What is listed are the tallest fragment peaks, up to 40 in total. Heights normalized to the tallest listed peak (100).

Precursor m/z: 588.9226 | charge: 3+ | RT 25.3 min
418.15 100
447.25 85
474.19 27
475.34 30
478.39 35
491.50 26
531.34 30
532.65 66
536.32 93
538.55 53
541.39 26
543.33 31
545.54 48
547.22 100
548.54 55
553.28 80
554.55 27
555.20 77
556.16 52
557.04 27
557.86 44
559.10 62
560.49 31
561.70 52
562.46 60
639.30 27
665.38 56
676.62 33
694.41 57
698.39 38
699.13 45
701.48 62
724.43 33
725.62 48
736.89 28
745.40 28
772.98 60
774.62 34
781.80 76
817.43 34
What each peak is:
418.15 → y4
547.22 → y5 +E
532.65 → y9^2
474.19 → b5
545.54 → b10^2
Best candidate: IADSSVQTD(+57.02)DEEGEGR, 15% / IADSSVQTDD(+57.02)EEGEGR, 10% / IADSSVQTDDE(+57.02)EGEGR, 5% / anything else, 70%
Neutral mass: 1763.746 Da

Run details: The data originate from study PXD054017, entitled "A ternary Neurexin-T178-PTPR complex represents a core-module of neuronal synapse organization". The study covers Mus musculus and Rattus norvegicus. Sample conditions: material: brain membrane fraction; treatment: affinity purification with anti-RTN4R; method: Orbitrap Elite, CID top10. Protein cleavage by trypsin. Fragment masses are of low resolution, good to about 0.5 m/z.